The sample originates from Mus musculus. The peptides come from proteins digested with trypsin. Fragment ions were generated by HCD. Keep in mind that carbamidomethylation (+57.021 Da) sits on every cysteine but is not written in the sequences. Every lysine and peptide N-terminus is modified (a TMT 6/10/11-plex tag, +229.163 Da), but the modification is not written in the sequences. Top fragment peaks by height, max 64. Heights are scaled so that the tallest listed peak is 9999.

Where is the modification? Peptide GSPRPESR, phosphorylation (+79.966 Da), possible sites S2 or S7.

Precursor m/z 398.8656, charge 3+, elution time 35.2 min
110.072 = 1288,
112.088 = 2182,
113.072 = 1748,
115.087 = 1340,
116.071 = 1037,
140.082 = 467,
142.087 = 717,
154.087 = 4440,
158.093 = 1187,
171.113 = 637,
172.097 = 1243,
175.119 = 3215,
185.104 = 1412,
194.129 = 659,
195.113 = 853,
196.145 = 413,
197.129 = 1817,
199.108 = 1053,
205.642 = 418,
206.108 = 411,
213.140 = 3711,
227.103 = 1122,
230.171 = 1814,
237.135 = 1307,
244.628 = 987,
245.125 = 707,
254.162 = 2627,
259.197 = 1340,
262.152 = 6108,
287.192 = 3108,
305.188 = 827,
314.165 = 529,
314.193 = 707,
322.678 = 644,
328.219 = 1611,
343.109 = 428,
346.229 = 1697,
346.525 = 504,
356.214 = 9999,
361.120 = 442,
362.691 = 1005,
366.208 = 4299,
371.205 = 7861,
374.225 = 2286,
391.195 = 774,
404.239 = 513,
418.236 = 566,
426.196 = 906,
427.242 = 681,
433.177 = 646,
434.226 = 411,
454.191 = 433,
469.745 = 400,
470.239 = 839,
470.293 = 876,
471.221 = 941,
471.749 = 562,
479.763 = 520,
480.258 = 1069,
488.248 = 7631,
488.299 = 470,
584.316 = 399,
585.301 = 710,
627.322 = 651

The ions y2 at 262.152, y6(2+) at 371.205 and y4 at 488.248 fit S2 and not S7. Site = S2; peptide = GS[Phospho]PRPESR.

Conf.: 0.99
Marked peaks:
mz,ion
175.119,y1
262.152,y2
391.195,y3
488.248,y4
244.628,y4(2+)
322.678,y5(2+)
371.205,y6(2+)
287.192,b1
454.191,b2
158.093,y1-NH3
245.125,y2-NH3
470.239,y4-H2O
471.221,y4-NH3
627.322,y5-NH3
314.165,y5-NH3(2+)
362.691,y6-NH3(2+)
356.214,b2-H3PO4
305.188,b4-H3PO4(2+)
418.236,b6-H3PO4(2+)
259.197,a1
426.196,a2
366.208,precursor-H3PO4(3+)
199.108,int(PE-CO)
227.103,int(PE)
254.162,int(PR)
480.258,int(PRPE)
112.088,imm. R-NH3
230.171,tag ion